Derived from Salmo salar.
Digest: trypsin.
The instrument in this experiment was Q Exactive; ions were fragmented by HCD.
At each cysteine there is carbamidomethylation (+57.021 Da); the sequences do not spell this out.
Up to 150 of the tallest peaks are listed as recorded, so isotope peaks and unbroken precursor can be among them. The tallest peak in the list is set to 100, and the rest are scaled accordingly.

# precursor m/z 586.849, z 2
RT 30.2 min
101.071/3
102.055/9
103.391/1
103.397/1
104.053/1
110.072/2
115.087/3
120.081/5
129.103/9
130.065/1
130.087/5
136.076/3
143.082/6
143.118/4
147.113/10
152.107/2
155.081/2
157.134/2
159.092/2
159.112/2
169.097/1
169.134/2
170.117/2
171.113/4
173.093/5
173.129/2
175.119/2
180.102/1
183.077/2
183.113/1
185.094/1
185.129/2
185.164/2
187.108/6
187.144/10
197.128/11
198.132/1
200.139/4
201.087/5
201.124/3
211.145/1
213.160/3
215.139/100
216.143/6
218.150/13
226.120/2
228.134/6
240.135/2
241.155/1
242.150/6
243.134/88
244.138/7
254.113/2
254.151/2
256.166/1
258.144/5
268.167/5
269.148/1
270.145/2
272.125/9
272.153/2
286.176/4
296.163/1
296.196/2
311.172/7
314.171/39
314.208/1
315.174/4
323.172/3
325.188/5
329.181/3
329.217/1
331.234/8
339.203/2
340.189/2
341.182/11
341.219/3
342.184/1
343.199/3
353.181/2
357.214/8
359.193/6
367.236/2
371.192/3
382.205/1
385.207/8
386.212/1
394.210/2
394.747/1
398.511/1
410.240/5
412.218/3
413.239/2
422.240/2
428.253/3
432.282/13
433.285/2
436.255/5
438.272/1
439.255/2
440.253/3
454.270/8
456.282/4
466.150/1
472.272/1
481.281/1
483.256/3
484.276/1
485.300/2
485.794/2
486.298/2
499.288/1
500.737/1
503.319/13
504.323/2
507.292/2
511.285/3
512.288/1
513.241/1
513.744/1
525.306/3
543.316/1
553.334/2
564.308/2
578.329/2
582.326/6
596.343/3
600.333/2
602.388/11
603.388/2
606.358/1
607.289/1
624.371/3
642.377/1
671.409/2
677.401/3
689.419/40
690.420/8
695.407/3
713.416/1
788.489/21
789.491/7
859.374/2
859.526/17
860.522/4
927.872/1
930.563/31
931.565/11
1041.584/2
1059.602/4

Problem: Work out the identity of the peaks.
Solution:
E immonium: 102.055
internal AA-CO: 115.087
y1-H2O: 129.103
y1-NH3: 130.087
internal AA: 143.082
internal AV-CO: 143.118
y1: 147.113
internal AT-H2O: 155.081
internal IA-CO: 157.134
internal VS-CO: 159.112
internal VS-H2O: 169.097
internal AV: 171.113
internal AT: 173.093
internal EA-H2O: 183.077
internal IA: 185.129
internal VS: 187.108
y2-H2O: 200.139
internal EA: 201.087
y2-NH3: 201.124
a2: 215.139
a2 isotope: 216.143
y2: 218.150
internal AVS-H2O: 240.135
internal AAV: 242.150
b2: 243.134
b2 isotope: 244.138
internal EAA-H2O: 254.113
internal AVS: 258.144
internal EAA: 272.125
a3: 286.176
b3-H2O: 296.163
b3: 314.171
y3-NH3: 314.208
b3 isotope: 315.174
internal AAVS: 329.181
y3: 331.234
a4: 357.214
internal SVAT: 359.193
internal EAAV: 371.192
b4: 385.207
b4 isotope: 386.212
y8++: 394.747
y4: 432.282
y4 isotope: 433.285
a5: 456.282
b5: 484.276
y5: 503.319
y5 isotope: 504.323
precursor-NH3++: 578.329
y6: 602.388
y6 isotope: 603.388
y7-H2O: 671.409
y7: 689.419
y7 isotope: 690.420
y8: 788.489
y8 isotope: 789.491
y9: 859.526
y9 isotope: 860.522
y10: 930.563
y10 isotope: 931.565
y11: 1059.602

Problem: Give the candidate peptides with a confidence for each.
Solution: {"LEAAVSVATIAK": "99%"}

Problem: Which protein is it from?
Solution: Apolipoprotein B-100 isoform X1 (apobb.1, A0A1S3M8X5), residues 3110 to 3121 (shared; other genes: 1).

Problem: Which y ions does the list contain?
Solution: y1, y2, y3, y4, y5, y6, y7, y8, y9, y10 and y11.